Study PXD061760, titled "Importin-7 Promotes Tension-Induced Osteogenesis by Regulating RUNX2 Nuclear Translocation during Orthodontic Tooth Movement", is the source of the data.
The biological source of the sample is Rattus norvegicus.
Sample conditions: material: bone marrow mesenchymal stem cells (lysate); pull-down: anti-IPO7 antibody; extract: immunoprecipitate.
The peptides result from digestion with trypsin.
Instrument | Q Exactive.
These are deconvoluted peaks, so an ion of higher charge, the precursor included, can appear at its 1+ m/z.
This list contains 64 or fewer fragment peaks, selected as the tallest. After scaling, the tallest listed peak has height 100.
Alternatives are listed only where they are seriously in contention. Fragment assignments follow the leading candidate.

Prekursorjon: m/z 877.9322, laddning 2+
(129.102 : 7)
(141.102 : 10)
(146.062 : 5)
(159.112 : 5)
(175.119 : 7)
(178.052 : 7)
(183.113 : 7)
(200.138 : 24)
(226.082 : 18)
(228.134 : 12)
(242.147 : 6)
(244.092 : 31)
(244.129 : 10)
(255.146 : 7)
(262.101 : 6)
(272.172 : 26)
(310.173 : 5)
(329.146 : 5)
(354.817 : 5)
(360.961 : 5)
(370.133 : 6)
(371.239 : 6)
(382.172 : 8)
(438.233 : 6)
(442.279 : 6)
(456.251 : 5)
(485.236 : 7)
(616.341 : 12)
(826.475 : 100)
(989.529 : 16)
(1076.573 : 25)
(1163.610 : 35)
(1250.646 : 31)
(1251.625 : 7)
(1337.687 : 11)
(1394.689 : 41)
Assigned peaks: {"y1 +R": 175.119, "y2 +P": 272.172, "y3 +V": 371.239, "y4 +A": 442.279, "y6 +SS": 616.341, "y8 +PI": 826.475, "y9 +Y": 989.529, "y10 +S": 1076.573, "y11 +S": 1163.610, "y12 +S": 1250.646, "y13 +S": 1337.687, "y14 +G": 1394.689, "b3 +SSS": 262.101, "y2-17": 255.146, "b3-18": 244.092, "int. SVG": 244.129}
Leading candidate: SSSVGSSSSYPISSAVPR
Posterior probability: 0.99
Mods: none; Molecular formula: C73H119N21O29; Monoisotopic mass: 1753.8483 Da; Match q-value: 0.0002; Neutral mass: 1753.850 Da; Residues whose order the peaks leave open: P11-I12